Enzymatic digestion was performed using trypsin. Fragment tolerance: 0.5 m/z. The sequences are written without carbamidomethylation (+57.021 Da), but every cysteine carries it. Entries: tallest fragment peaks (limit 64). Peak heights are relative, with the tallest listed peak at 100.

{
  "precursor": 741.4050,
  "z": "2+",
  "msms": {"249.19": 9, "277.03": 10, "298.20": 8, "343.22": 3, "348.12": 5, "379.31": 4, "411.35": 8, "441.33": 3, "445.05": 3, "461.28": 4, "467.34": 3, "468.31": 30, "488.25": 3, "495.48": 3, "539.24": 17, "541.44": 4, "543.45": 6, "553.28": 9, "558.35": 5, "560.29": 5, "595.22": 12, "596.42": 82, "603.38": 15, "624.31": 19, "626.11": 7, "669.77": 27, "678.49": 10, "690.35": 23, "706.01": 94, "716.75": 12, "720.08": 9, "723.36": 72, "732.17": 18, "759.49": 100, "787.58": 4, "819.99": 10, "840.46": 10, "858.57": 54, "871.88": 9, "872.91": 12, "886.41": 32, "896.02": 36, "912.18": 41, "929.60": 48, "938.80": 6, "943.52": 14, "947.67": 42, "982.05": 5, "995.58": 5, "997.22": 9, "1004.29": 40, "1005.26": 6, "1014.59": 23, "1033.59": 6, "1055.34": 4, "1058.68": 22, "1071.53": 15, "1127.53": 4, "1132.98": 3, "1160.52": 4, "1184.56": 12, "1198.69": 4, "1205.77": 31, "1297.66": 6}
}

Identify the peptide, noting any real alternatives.
YLFEAVYGAGIIR[Label:13C(6)15N(4)]
Certainty: very high, 99%

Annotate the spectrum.
a2+ at 249.19, y2+ at 298.20, y3+ at 411.35, y4+ at 468.31, b4+ at 553.28, y6+ at 596.42, y11++ at 603.38, b5+ at 624.31, b6+ at 723.36, y7+ at 759.49, y8+ at 858.57, b7+ at 886.41, y9+ at 929.60, b8+ at 943.52, b9+ at 1014.59, y10+ at 1058.68, b10+ at 1071.53, b11+ at 1184.56, y11+ at 1205.77, b12+ at 1297.66

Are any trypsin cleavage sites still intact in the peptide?
The peptide contains none.

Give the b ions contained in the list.
b4, b5, b6, b7, b8, b9, b10, b11 and b12.